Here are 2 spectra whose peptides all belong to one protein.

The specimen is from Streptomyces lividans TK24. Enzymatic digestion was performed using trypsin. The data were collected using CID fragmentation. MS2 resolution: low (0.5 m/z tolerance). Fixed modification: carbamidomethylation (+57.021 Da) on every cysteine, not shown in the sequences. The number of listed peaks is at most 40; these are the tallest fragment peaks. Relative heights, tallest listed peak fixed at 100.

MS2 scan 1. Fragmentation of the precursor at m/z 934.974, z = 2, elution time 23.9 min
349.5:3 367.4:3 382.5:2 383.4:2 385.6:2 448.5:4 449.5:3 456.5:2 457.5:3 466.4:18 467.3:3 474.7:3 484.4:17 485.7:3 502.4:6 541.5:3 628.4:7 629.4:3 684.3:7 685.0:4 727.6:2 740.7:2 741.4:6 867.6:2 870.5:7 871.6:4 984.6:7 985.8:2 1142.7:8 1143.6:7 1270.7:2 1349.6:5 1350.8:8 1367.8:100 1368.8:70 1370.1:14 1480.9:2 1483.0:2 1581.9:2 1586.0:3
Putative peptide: TSVTLPQGTNELSGTVAGH
Estimated probability: 99%
Identified fragments: 383.4 y4; 541.5 y6; 628.4 y7; 741.4 y8; 870.5 y9; 984.6 y10; 1142.7 y12; 1270.7 y13; 1367.8 y14; 684.3 y14++; 1480.9 y15; 1581.9 y16; 502.4 b5; 727.6 b7; 1586.0 b16; 466.4 y5-H2O; 1350.8 y14-NH3; 867.6 b9-H2O; 484.4 y5 or b5-H2O; 629.4 y7 M+1; 871.6 y9 M+1; 1143.6 y12 M+1; 1368.8 y14 M+1

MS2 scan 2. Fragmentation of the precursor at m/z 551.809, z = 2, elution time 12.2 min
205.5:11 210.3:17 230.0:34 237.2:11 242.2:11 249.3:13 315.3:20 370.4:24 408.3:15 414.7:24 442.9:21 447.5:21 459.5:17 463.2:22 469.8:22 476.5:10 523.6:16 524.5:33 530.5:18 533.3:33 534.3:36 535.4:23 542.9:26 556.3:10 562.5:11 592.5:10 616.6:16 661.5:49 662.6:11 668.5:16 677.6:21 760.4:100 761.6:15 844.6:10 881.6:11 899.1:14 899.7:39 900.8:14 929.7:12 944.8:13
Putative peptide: TGALVVDKDGK
Estimated probability: 99%
Identified fragments: 447.5 y4; 562.5 y5; 661.5 y6; 760.4 y7; 944.8 y9; 230.0 b3; 899.7 b9; 523.6 b6-H2O; 881.6 b9-H2O; 315.3 a4; 542.9 precursor-H2O++; 662.6 y6 M+1; 761.6 y7 M+1; 900.8 b9 M+1

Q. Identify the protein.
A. Secreted protein (SLIV_35580, A0ABN4E4M7).

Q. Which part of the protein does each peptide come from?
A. TGALVVDKDGK (191-201), TSVTLPQGTNELSGTVAGH (384-402).

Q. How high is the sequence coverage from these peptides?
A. Coverage = 30/402 residues = 7%.